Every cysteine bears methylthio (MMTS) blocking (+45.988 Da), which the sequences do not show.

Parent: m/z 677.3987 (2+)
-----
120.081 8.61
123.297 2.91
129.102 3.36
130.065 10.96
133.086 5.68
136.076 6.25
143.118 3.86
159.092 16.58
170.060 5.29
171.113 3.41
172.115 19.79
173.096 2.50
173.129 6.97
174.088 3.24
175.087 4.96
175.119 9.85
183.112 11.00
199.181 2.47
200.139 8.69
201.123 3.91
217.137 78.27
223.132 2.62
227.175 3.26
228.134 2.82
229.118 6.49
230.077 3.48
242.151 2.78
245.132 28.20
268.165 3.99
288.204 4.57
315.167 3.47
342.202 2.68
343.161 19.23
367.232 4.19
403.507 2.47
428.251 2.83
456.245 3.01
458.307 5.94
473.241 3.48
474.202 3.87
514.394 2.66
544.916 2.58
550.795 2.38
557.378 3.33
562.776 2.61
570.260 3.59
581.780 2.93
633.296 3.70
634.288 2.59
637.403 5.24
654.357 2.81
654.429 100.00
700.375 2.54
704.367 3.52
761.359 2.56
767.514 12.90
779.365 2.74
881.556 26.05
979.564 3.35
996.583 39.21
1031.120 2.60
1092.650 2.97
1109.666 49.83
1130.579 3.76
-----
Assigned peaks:
175.119 → y1
288.204 → y2
458.307 → y4
557.378 → y5
654.429 → y6
767.514 → y7
881.556 → y8
996.583 → y9
1109.666 → y10
245.132 → b2
473.241 → b4
700.375 → b6
637.403 → y6-NH3
979.564 → y9-NH3
1092.650 → y10-NH3
570.260 → b5-NH3
217.137 → a2
143.118 → internal VA-CO
171.113 → internal VA
199.181 → internal IL-CO
200.139 → internal NL-CO
201.123 → internal LD-CO
227.175 → internal IL
228.134 → internal NL
229.118 → internal LD
230.077 → internal DN
268.165 → internal PVA
342.202 → internal ILD
343.161 → internal LDN
367.232 → internal PVAV
456.245 → internal ILDN
Candidates, best first:
- MILDNLPVAVLR 99%
Theoretical neutral mass: 1352.7850 Da; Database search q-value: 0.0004; Precursor neutral mass: 1352.783 Da; Specificity: one end was not made by the enzyme; Order not fixed by the main ion series: M1-I2, A9-V10

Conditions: The sample is from Marchantia polymorpha. Protease: trypsin. MS instrument: Orbitrap Exploris 480 | fragmentation: HCD.